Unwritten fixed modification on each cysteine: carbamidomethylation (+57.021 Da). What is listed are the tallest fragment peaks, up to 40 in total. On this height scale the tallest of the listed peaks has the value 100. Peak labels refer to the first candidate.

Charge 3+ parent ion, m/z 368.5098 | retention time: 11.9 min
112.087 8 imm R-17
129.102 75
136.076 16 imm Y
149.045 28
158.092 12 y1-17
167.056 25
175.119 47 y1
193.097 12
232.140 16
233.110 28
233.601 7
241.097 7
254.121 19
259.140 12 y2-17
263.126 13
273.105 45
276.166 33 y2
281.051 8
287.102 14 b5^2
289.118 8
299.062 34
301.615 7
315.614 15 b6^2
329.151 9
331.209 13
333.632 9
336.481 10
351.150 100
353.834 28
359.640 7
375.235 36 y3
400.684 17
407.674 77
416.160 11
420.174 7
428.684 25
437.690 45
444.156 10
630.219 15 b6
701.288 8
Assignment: GKGYEGVVTR + a calcium ion in place of two protons (+37.947 Da) (site open), 90%
Precursor neutral mass: 1102.508 Da

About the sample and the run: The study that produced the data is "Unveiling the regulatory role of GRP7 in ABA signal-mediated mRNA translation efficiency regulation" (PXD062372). The specimen is from Arabidopsis thaliana. The sample: material: seedlings, 3 days old; strain: Col-0; genotype: pACTIN2::FLAG-eL18y transgenic; extract: anti-FLAG immunoprecipitate; method: in-gel digest, nanoLC-MS/MS Q Exactive. Cleaved with trypsin. The method of fragmentation was HCD.